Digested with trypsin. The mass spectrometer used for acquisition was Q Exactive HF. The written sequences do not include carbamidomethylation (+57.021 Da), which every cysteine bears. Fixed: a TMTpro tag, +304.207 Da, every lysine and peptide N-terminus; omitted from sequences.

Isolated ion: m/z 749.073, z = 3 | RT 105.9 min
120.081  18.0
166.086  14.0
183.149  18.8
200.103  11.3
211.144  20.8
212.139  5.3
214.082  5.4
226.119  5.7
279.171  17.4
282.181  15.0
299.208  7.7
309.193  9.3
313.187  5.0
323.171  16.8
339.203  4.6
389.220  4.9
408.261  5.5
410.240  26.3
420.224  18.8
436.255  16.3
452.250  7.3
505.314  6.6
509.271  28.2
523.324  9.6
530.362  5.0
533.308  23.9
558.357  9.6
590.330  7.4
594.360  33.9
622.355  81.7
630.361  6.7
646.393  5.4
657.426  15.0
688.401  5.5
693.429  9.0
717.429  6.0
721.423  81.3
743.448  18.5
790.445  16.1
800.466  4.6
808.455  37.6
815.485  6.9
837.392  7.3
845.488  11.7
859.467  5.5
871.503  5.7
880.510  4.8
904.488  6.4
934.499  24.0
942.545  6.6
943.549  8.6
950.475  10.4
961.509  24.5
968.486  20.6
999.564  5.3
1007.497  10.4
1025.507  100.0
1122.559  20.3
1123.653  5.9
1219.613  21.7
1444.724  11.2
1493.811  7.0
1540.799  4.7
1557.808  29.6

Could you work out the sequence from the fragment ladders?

The precursor has m/z 749.073 and charge 3+, which gives a neutral mass of 2244.197 Da.

y series, read from the C-terminus, starting from water plus a proton (19.018):
y1 166.086: +147.068 = F
y2 279.171: +113.085 = L/I
y? 688.401: +409.230 = an unassigned stretch
y? 1123.653: +435.252 = an unassigned stretch
From the end of the y ladder to the whole peptide (MH+): 1121.55 = an unassigned stretch

b series read N-terminus first; origin at a proton (1.007):
b1 452.250: +451.243 = M(+15.99) with the terminal +304.21
b2 509.271: +57.021 = G
b3 622.355: +113.084 = L/I
b4 721.423: +99.068 = V
b5 808.455: +87.032 = S
b6 968.486: +160.031 = C(+57.02)
b7 1025.507: +57.021 = G
b8 1122.559: +97.052 = P
b9 1219.613: +97.054 = P
b11 1444.724: +225.111 = possibly P + Q (order not shown)
b12 1557.808: +113.084 = L/I

Together the steps give M[+15.9949]GLVSCGPP<225.111>L<409.230>LF, with each open stretch written as its mass. Read L as L or I.

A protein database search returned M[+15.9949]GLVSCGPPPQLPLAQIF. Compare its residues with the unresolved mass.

225.111 = PQ (calculated 225.111)
409.230 = PLAQ (calculated 409.233)
Peptide mass: 2244.197 Da (calculated).

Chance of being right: 99%
Labelled peaks: 120.081 [F immonium], 166.086 [y1], 183.149 [int(LP-CO)], 200.103 [int(AQ)], 211.144 [int(LP)], 226.119 [int(PQ)], 279.171 [y2], 282.181 [int(PLA)], 313.187 [int(LAQ)], 323.171 [int(PPQ)], 339.203 [int(PQL)], 389.220 [y3-H2O], 410.240 [int(PLAQ)], 420.224 [int(PPPQ)], 436.255 [int(PPQL)], 452.250 [b1], 509.271 [b2], 523.324 [int(PLAQI)], 533.308 [int(PPPQL)], 558.357 [b3-CH4SO], 594.360 [a3], 622.355 [b3], 630.361 [int(PPPQLP)], 646.393 [int(PPQLPL)], 657.426 [b4-CH4SO], 688.401 [y6], 693.429 [a4], 721.423 [b4], 790.445 [b5-H2O], 808.455 [b5], 904.488 [b6-CH4SO], 950.475 [b6-H2O], 961.509 [b7-CH4SO], 968.486 [b6], 1007.497 [b7-H2O], 1025.507 [b7], 1122.559 [b8], 1123.653 [y10], 1219.613 [b9], 1444.724 [b11], 1493.811 [b12-CH4SO], 1557.808 [b12]